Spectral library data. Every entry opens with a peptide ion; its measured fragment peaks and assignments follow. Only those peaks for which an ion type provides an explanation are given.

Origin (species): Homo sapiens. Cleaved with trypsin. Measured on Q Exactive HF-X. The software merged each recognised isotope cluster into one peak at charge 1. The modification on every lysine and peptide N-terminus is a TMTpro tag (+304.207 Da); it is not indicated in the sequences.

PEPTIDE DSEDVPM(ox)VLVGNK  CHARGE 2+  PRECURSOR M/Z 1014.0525
245.096	5 [internal PM(ox)]
305.214	14 [intact tag]
344.164	6 [internal VPM(ox)]
420.242	19 [b1]
451.320	23 [y1]
457.249	4 [internal PM(ox)VL]
507.274	4 [b2]
565.364	10 [y2]
622.385	46 [y3]
636.316	7 [b3]
721.453	19 [y4]
751.344	100 [b4]
822.416	12 [a5]
834.538	16 [y5]
850.412	61 [b5]
1030.502	8 [b7-CH4SO]
1094.500	4 [b7]
1113.697	34 [y8-CH4SO]
1129.571	7 [b8-CH4SO]
1177.694	8 [y8]
1193.569	4 [b8]
1212.766	6 [y9-CH4SO]
1242.656	7 [b9-CH4SO]
1341.721	4 [b10-CH4SO]
2027.111	5 [precursor]
Match confidence: 99%

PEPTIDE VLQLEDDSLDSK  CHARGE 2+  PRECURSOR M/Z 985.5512
242.150	7 [internal LQ]
305.214	40 [intact tag]
376.288	41 [a1]
404.283	100 [b1]
451.321	31 [y1]
517.368	50 [b2]
538.353	79 [y2]
617.432	9 [a3]
645.427	59 [b3]
653.380	27 [y3]
758.511	25 [b4]
766.464	11 [y4]
853.497	34 [y5]
887.554	17 [b5]
968.524	19 [y6]
1002.580	22 [b6]
1083.550	17 [y7]
1117.608	28 [b7]
1204.640	11 [b8]
1212.595	15 [y8]
1317.724	6 [b9]
1325.678	19 [y9]
1432.750	22 [b10]
1436.708	7 [y10-NH3]
1453.733	5 [y10]
1566.819	14 [y11]
1970.095	58 [precursor]
Match confidence: 99%

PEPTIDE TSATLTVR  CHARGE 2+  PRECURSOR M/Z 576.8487
158.093	15 [y1-NH3]
175.119	82 [y1]
257.161	9 [y2-NH3]
274.188	10 [y2]
305.214	27 [intact tag]
564.333	15 [b3]
647.369	9 [b4-H2O]
665.380	32 [b4]
747.437	10 [y7]
778.465	11 [b5]
861.502	10 [b6-H2O]
879.512	11 [b6]
1152.693	100 [precursor]
Match confidence: 99%